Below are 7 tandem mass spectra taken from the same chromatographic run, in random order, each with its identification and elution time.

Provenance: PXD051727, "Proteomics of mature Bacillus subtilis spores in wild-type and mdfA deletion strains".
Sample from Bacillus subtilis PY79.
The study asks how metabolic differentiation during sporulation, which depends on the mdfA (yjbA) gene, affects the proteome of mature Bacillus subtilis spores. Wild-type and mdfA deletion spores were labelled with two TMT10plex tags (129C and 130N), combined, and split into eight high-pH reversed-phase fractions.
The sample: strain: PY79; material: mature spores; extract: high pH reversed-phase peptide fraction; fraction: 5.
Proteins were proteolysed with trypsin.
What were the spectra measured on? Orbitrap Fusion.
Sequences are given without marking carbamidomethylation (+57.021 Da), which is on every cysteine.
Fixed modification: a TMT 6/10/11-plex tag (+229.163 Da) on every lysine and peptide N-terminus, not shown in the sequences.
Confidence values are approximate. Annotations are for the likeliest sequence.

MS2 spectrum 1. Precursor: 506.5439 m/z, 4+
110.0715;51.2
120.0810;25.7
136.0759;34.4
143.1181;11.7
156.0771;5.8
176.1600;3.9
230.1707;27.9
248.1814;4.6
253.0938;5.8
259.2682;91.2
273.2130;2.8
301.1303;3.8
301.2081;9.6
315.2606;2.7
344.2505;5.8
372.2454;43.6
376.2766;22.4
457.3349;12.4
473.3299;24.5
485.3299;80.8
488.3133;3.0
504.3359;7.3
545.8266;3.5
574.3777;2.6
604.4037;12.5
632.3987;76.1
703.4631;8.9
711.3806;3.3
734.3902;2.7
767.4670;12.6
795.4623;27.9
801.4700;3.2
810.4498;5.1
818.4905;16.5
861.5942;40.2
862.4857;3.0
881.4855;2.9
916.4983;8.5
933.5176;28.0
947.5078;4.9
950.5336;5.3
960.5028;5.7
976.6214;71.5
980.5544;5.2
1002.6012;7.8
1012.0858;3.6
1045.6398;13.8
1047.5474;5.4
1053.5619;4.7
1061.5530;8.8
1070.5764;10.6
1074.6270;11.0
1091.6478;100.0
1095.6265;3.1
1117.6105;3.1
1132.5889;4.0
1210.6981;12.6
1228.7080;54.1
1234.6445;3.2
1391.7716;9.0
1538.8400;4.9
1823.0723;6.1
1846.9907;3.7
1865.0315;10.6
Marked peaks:
376.2766  y1 +K
504.3359  y2 +Q
861.5942  y3 +K
976.6214  y4 +D
1091.6478  y5 +N(deam)
1228.7080  y6 +H
1391.7716  y7 +Y
1538.8400  y8 +F
301.2081  b1 +A
372.2454  b2 +A
485.3299  b3 +I
632.3987  b4 +F
795.4623  b5 +Y
1047.5474  b7 +HN(deam)
1074.6270  y5-NH3
1210.6981  y6-H2O
273.2130  a1
344.2505  a2
457.3349  a3
604.4037  a4
767.4670  a5
1012.0858  precursor²⁺
253.0938  int(HN(deam))
301.1303  int(YH)
110.0715  imm. H
120.0810  imm. F
136.0759  imm. Y
230.1707  tag ion
Assignment: AAIFYHN(deam)DKQK
Chance of being right: 0.99
Eluted at 43.6 min

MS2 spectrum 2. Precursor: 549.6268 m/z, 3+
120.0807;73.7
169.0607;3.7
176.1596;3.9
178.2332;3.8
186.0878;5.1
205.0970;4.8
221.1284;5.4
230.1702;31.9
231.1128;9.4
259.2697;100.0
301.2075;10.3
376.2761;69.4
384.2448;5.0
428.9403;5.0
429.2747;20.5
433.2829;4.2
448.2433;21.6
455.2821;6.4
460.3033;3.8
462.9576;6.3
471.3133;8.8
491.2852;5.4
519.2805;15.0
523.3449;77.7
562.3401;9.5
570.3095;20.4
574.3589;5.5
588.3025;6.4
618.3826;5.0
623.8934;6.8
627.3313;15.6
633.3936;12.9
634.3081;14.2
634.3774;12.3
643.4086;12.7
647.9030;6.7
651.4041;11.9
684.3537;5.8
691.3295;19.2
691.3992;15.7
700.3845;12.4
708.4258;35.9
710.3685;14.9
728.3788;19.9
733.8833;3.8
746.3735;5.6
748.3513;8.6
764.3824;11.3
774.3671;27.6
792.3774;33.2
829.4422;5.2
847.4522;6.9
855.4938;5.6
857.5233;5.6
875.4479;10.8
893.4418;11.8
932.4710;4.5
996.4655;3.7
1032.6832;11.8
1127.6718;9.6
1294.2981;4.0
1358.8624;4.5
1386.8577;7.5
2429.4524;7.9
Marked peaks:
376.2761  y1 +K
523.3449  y2 +F
651.4041  y3 +Q
708.4258  y4 +G
855.4938  y5 +F
301.2075  b1 +A
448.2433  b2 +M(ox)
519.2805  b3 +A
634.3081  b4 +N(deam)
691.3295  b5 +G
792.3774  b6 +T
996.4655  b8 +FG
633.3936  y3-H2O
634.3774  y3-NH3
691.3992  y4-NH3
384.2448  b2-CH4SO
455.2821  b3-CH4SO
570.3095  b4-CH4SO
627.3313  b5-CH4SO
728.3788  b6-CH4SO
774.3671  b6-H2O
875.4479  b7-CH4SO
932.4710  b8-CH4SO
491.2852  a3
764.3824  a6
186.0878  int(GQ)
205.0970  int(FG)
120.0807  imm. F
230.1702  tag ion
Assignment: AM(ox)AN(deam)GTFGQFK
Chance of being right: 0.99
Eluted at 51.0 min

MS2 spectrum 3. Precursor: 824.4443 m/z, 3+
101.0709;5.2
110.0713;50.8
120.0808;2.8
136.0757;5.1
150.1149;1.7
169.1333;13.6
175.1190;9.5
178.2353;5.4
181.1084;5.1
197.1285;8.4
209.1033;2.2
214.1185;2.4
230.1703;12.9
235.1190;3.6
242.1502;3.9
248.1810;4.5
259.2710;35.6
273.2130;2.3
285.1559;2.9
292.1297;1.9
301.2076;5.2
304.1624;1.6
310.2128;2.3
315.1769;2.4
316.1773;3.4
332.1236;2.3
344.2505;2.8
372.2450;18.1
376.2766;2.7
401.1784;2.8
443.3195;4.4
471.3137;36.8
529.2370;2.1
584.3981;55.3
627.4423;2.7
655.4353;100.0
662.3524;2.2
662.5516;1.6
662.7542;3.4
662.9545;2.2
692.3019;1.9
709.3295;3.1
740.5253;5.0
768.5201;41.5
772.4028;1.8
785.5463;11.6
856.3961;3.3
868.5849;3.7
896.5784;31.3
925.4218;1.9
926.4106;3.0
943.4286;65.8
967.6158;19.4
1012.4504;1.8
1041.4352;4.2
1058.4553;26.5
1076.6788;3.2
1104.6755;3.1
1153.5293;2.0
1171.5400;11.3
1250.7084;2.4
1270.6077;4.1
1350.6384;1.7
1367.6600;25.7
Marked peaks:
175.1190  y1 +R
304.1624  y2 +E
709.3295  y5 +YQN
856.3961  y6 +F
943.4286  y7 +S
1058.4553  y8 +N(deam)
1171.5400  y9 +L
1270.6077  y10 +V
1367.6600  y11 +P
301.2076  b1 +A
372.2450  b2 +A
471.3137  b3 +V
584.3981  b4 +L
655.4353  b5 +A
768.5201  b6 +L
896.5784  b7 +Q
967.6158  b8 +A
1104.6755  b9 +H
401.1784  y3-NH3
529.2370  y4-NH3
692.3019  y5-NH3
925.4218  y7-H2O
926.4106  y7-NH3
1041.4352  y8-NH3
1153.5293  y9-H2O
1350.6384  y11-NH3
273.2130  a1
344.2505  a2
443.3195  a3
627.4423  a5
740.5253  a6
868.5849  a7
1076.6788  a9
169.1333  int(PV-CO)
181.1084  int(AH-CO)
197.1285  int(PV)
209.1033  int(AH)
235.1190  int(HP)
242.1502  int(LQ)
292.1297  int(YQ)
310.2128  int(PVL)
101.0709  imm. Q
110.0713  imm. H
120.0808  imm. F
136.0757  imm. Y
230.1703  tag ion
Assignment: AAVLALQAHPVLN(deam)SFYQNER
Chance of being right: 0.99
Eluted at 73.5 min

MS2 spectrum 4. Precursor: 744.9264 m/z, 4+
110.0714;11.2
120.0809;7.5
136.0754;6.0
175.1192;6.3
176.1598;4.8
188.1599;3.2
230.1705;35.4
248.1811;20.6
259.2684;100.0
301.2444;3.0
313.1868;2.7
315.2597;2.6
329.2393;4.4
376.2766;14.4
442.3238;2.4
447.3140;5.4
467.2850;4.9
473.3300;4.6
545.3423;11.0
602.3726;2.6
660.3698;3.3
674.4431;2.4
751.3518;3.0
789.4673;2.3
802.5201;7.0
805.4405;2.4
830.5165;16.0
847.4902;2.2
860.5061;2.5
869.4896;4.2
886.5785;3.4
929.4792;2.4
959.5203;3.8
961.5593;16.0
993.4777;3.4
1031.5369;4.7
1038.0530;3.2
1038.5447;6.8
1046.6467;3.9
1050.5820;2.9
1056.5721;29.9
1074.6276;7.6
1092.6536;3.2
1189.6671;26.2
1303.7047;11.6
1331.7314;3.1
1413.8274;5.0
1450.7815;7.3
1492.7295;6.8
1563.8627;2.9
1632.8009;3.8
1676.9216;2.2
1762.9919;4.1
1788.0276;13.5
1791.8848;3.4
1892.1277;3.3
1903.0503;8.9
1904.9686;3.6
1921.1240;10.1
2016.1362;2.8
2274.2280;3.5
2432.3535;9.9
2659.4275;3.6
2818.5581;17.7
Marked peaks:
175.1192  y1 +R
545.3423  y5
660.3698  y6 +D
959.5203  y9 +GLE
1056.5721  y10 +P
1413.8274  y11 +K
1788.0276  y14 +NFI
1903.0503  y15 +N(deam)
2016.1362  y16 +I
830.5165  b3 +KNE
961.5593  b4 +M
1189.6671  b6 +IN(deam)
1303.7047  b7 +N
1450.7815  b8 +F
1563.8627  b9 +I
1921.1240  b10 +K
2432.3535  b15
802.5201  a3
120.0809  imm. F
230.1705  tag ion
Assignment: KNEMIN(deam)NFIKPGLEDLAVSR
Chance of being right: 0.98
Eluted at 76.2 min

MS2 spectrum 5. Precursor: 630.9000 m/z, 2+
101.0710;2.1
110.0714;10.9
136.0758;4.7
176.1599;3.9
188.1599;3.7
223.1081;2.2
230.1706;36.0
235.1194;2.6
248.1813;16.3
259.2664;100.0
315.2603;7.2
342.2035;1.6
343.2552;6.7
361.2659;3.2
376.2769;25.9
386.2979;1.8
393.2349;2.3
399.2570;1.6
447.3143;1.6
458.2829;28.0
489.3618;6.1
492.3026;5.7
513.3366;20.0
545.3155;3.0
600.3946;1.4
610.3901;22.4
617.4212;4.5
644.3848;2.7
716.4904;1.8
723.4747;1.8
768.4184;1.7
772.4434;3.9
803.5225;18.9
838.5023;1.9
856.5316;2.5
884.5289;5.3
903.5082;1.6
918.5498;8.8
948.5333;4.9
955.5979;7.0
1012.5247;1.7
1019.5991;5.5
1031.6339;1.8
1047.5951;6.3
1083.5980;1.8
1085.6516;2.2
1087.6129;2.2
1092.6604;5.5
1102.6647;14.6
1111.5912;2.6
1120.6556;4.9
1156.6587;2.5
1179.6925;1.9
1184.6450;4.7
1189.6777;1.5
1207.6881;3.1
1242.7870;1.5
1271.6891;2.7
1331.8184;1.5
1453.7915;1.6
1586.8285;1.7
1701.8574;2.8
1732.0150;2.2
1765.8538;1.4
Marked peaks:
376.2769  y1 +K
489.3618  y2 +L
617.4212  y3 +Q
716.4904  y4 +V
803.5225  y5 +S
918.5498  y6 +N(deam)
343.2552  b1 +L
458.2829  b2 +N(deam)
545.3155  b3 +S
644.3848  b4 +V
772.4434  b5 +Q
600.3946  y3-NH3
315.2603  a1
101.0710  imm. Q
230.1706  tag ion
Assignment: LN(deam)SVQLK
Chance of being right: 0.99
Eluted at 53.3 min

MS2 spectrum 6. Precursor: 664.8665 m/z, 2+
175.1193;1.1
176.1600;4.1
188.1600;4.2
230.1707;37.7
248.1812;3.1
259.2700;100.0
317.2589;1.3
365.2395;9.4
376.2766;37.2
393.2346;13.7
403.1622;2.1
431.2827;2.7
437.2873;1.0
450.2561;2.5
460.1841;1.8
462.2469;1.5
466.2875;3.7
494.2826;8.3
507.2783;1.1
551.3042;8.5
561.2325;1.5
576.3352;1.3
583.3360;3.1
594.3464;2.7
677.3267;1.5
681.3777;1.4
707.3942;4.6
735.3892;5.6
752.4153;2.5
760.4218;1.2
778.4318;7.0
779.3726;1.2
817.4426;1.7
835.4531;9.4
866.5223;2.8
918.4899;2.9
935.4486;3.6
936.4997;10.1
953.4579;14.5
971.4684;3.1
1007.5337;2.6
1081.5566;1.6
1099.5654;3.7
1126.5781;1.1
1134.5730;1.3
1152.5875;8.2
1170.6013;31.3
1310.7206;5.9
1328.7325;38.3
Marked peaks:
376.2766  y1 +K
594.3464  y2 +W(diox)
681.3777  y3 +S
778.4318  y4 +P
835.4531  y5 +G
936.4997  y6 +T
393.2346  b1 +Y
494.2826  b2 +T
551.3042  b3 +G
735.3892  b5 +PS
953.4579  b6 +W(diox)
576.3352  y2-H2O
760.4218  y4-H2O
817.4426  y5-H2O
918.4899  y6-H2O
935.4486  b6-H2O
365.2395  a1
466.2875  a2
707.3942  a5
1328.7325  precursor
403.1622  int(PSW(diox))
460.1841  int(GPSW(diox))
230.1707  tag ion
Assignment: YTGPSW(diox)K
Chance of being right: 0.90
Eluted at 33.6 min

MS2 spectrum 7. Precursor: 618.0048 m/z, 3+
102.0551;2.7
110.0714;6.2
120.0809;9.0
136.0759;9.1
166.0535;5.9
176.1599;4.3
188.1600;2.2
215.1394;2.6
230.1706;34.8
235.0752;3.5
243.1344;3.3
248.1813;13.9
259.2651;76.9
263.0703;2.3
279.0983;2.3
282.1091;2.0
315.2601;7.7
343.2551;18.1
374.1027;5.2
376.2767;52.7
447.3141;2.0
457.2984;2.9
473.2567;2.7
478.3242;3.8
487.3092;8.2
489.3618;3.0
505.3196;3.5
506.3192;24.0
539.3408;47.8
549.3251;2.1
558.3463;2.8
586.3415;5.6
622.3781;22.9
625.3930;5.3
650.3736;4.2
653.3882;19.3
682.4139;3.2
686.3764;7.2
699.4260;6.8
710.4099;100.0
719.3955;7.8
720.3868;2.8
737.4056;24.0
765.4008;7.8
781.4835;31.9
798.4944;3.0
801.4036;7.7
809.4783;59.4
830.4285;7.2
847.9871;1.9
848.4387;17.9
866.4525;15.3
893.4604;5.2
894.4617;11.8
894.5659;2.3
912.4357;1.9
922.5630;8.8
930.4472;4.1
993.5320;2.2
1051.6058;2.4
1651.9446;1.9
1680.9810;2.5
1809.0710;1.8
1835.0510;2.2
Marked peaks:
376.2767  y1 +K
539.3408  y2 +Y
686.3764  y3 +M(ox)
801.4036  y4 +N(deam)
930.4472  y5 +E
343.2551  b1 +L
506.3192  b2 +Y
653.3882  b3 +F
710.4099  b4 +G
809.4783  b5 +V
922.5630  b6 +I
1051.6058  b7 +E
622.3781  y3-CH4SO
737.4056  y4-CH4SO
866.4525  y5-CH4SO
912.4357  y5-H2O
315.2601  a1
478.3242  a2
625.3930  a3
682.4139  a4
781.4835  a5
894.5659  a6
215.1394  int(IE-CO)
235.0752  int(N(deam)M(ox)-CO)
243.1344  int(IE)
263.0703  int(N(deam)M(ox))
102.0551  imm. E
120.0809  imm. F
136.0759  imm. Y
230.1706  tag ion
Assignment: LYFGVIEN(deam)M(ox)YK
Chance of being right: 0.99
Eluted at 81.0 min